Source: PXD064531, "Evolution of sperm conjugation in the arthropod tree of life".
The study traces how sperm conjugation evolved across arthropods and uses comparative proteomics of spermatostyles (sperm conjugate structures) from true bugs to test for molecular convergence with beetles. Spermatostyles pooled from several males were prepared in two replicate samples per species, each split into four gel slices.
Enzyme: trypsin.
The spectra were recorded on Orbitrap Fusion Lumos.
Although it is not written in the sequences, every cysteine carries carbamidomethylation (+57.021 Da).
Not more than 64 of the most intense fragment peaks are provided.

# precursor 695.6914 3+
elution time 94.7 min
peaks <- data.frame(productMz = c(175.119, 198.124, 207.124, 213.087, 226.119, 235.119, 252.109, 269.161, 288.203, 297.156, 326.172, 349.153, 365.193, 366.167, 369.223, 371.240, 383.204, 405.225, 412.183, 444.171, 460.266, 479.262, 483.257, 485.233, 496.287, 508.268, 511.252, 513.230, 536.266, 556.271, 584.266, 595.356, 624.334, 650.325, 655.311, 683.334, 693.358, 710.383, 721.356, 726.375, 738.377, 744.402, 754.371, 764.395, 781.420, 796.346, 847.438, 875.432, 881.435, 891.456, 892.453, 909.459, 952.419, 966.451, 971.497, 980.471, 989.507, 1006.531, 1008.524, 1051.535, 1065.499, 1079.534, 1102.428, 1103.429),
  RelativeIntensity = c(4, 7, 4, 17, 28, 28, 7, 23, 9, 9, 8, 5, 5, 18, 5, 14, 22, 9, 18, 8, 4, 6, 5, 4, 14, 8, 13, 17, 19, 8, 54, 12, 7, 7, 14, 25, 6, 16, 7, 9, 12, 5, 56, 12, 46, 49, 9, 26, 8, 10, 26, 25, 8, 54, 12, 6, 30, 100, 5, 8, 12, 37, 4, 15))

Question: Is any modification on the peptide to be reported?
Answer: The answer is no.

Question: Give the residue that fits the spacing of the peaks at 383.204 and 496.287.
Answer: The match is leucine or isoleucine (L/I): gap 113.083, residue mass 113.084.

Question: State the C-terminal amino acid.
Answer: Leucine or isoleucine (L/I).

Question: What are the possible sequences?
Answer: AVPHMFAPDIPQADVINHL (99%)

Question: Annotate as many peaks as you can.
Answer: 269.16 (y2); 383.20 (y3); 496.29 (y4); 595.36 (y5); 710.38 (y6); 781.42 (y7); 1006.53 (y9); 909.46 (y16++); 405.23 (b4); 536.27 (b5); 683.33 (b6); 754.37 (b7); 966.45 (b9); 1079.53 (b10); 365.19 (y3-H2O); 479.26 (y4-NH3); 693.36 (y6-NH3); 764.40 (y7-NH3); 892.45 (y8-NH3); 989.51 (y9-NH3); 508.27 (a5); 726.38 (a7); 1051.54 (a10); 198.12 (int(PQ-CO)); 207.12 (int(PH-CO)); 213.09 (int(PD)); 226.12 (int(PQ)); 235.12 (int(PH)); 252.11 (int(NH)); 297.16 (int(PQA)); 326.17 (int(PDI)); 412.18 (int(PQAD)); 511.25 (int(PQADV)); 513.23 (int(PHMF)); 584.27 (int(PHMFA)); 624.33 (int(PQADVI))

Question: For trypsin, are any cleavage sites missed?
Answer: Count: 0.

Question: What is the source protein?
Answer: Uncharacterized protein (g.25157, A0A1B6EMT4, Cuerna arida), residues 61 to 79.